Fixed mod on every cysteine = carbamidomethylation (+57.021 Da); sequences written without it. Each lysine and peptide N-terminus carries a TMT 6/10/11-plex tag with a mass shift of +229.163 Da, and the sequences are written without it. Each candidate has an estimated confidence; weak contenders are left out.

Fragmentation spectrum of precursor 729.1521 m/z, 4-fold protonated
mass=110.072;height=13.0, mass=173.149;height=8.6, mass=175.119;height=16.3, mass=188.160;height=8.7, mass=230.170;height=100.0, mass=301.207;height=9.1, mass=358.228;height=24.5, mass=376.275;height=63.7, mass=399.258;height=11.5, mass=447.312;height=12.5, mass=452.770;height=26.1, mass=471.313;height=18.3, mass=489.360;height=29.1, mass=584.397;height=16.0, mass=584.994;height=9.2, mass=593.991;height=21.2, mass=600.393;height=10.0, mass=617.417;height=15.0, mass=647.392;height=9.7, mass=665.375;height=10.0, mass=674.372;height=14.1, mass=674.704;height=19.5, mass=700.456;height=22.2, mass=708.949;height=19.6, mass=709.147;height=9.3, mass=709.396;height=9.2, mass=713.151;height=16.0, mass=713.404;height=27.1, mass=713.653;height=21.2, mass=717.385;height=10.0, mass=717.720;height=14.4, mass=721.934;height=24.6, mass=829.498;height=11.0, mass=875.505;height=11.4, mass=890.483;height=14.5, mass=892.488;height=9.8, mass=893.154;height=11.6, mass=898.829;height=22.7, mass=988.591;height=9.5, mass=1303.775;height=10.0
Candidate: AMKDEEKMELQEM[Oxidation]QLK 90%; AMKDEEKM[Oxidation]ELQEMQLK 10%
Precursor mass error: -1.4 ppm; Intensity explained: 60%; Bonds covered: 8 of 15; Protein: Tropomyosin beta chain (Tpm2, P58774); Location: 134-149; Species: Mus musculus; Precursor neutral mass: 2912.579 Da; Order taken from the database: M2-D4, E5-E9, L10-Q11
Fragment ions (best match): 230.17: intact tag, 376.28: y1, 489.36: y2, 713.40: precursor-CH4SO⁴⁺+i, 452.77: b4²⁺, 700.46: y4-CH4SO, 713.65: precursor-CH4SO⁴⁺+2i, 593.99: b9³⁺, 674.70: b11³⁺+i, 713.15: precursor-CH4SO⁴⁺, 617.42: y3, 890.48: b9²⁺, 717.72: b12³⁺+i, 674.37: b11³⁺, 829.50: y5-CH4SO, 717.39: b12³⁺, 600.39: y3-NH3, 301.21: b1

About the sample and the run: Species: Mus musculus. Recorded for this sample: strain: C57BL/6 background; material: tibialis anterior muscle; health: mixed: healthy and Duchenne muscular dystrophy models; multiplexed genotypes: wild type, mdx, mdx52 (3 mice each); fraction: IEF fraction 57. The protease used was trypsin. The instrument in this experiment was Q Exactive; ions were fragmented by HCD.